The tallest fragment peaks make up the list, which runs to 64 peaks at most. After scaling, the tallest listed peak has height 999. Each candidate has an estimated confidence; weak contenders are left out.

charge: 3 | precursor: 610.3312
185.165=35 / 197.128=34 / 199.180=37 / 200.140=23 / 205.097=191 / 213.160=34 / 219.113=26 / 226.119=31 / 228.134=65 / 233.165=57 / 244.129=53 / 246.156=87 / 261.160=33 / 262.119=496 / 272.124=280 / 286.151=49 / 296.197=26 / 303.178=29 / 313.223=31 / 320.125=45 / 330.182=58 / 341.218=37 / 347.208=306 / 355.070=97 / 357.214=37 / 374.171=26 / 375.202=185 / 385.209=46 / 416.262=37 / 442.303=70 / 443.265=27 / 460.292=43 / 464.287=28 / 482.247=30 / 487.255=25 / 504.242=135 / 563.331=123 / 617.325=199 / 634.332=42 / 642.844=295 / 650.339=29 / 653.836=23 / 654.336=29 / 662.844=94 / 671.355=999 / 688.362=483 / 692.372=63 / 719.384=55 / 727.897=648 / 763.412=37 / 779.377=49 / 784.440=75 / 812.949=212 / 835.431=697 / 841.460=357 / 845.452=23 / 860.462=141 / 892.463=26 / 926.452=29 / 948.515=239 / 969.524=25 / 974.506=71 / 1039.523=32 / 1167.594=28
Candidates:
- FGGLIGPGRNPAEFIQR (0.99)
Molecular formula: C83H129N25O22 | Calculated mass: 1827.9744 Da | Error: -1.4 ppm | Protein's organism: Chlorobaculum tepidum | Neutral mass: 1827.972 Da
Ion assignments: b2 (205.097); int. GGL (228.134); int. FI-28 (233.165); int. FI (261.160); b3 (262.119); y2-17 (286.151); y2 (303.178); int. GGLI (341.218); a4 (347.208); b4 (375.202); y3 (416.262); y4 (563.331); y11-17(2+) (634.332); y11(2+) (642.844); y12-17(2+) (662.844); y12(2+) (671.355); y5 (692.372); y13-17(2+) (719.384); y13(2+) (727.897); y6 (763.412); y14(2+) (784.440); y15(2+) (812.949); y16(2+) (841.460); y7 (860.462); b10 (969.524); y8 (974.506)
Probably mixed in: GDVLFALEEAR/2 at m/z 610.32, with y2 (246.156); b3 (272.124); b4 (385.209); y4 (504.242); y5 (617.325); y6 (688.362); y7 (835.431); y8 (948.515)

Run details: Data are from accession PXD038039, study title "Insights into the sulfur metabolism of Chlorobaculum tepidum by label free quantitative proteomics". Sample species: Chlorobaculum tepidum TLS. Conditions of this sample: material: whole cell lysate; time: 40 hours post incubation. For digestion, trypsin was used. The data were collected using HCD fragmentation.